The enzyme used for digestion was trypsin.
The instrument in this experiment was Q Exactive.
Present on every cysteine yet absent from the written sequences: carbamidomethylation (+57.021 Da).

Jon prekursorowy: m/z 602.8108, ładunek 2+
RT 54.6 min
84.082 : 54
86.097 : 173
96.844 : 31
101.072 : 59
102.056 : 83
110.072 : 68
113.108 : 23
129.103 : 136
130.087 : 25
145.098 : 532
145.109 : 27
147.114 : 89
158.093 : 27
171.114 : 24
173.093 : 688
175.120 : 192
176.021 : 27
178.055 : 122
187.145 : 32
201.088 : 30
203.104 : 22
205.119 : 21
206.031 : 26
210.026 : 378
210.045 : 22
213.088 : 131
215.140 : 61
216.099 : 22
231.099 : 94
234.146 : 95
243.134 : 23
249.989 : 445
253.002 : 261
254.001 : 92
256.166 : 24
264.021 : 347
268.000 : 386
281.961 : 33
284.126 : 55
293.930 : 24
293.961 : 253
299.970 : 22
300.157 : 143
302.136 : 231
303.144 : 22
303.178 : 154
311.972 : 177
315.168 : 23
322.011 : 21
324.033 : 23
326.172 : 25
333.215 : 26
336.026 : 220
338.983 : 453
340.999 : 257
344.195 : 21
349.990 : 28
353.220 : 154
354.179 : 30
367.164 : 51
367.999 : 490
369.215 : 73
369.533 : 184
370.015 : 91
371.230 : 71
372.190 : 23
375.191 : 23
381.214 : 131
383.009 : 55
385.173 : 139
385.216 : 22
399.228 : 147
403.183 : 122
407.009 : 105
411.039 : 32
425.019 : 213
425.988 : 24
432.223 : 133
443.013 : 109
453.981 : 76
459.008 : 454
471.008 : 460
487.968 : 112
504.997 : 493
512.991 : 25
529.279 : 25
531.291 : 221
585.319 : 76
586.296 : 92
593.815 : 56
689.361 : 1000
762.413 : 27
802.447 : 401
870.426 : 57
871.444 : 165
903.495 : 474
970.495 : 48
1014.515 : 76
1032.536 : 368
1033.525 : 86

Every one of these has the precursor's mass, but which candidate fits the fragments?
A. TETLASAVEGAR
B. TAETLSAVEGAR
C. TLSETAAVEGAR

Answer: B

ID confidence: 0.99
Annotated peaks: 175.120 = y(1), 303.178 = y(3), 432.223 = y(4), 531.291 = y(5), 689.361 = y(7), 802.447 = y(8), 903.495 = y(9), 1032.536 = y(10), 173.093 = b(2), 302.136 = b(3), 403.183 = b(4), 158.093 = y(1)-17, 284.126 = b(3)-18, 385.173 = b(4)-18, 145.098 = a(2), 375.191 = a(4), 593.815 = precursor-18^2, 300.157 = internal-AVE, 371.230 = internal-LSAV, 86.097 = imm(L/I), 102.056 = imm(E)